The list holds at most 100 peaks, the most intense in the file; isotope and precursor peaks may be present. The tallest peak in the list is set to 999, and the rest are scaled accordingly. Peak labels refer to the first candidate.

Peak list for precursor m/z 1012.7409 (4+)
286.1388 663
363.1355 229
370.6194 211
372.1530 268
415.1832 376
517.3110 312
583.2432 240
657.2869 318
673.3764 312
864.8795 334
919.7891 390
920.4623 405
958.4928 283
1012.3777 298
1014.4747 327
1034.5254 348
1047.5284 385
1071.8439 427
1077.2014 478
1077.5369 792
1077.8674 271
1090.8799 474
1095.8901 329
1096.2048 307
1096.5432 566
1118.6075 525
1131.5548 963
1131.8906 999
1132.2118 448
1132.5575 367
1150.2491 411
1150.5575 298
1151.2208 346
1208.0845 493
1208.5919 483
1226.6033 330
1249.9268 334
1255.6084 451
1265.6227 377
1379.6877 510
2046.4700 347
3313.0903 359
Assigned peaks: 517.3110 -> y4; 1118.6075 -> y10; 673.3764 -> y12²⁺; 1208.0845 -> y22²⁺; 919.7891 -> y25³⁺; 286.1388 -> b2; 415.1832 -> b3; 657.2869 -> b5; 1255.6084 -> y23-H2O²⁺; 372.1530 -> int(ENQ); 1208.5919 -> y22²⁺ isotope
Interpretation: [Carbamidomethyl]-DIENQYETQITQIEHEVSSSGQEVQSSAKEVTQLR
Reliability: outside chance, 30%
Other candidates: D[Carbamidomethyl]IENQYETQITQIEHEVSSSGQEVQSSAKEVTQLR [outside chance, 5%]
Precursor neutral mass: 4046.934 Da

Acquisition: Taxon: Mus musculus. The peptides result from digestion with trypsin. Spectra were recorded on Q Exactive Plus using HCD fragmentation.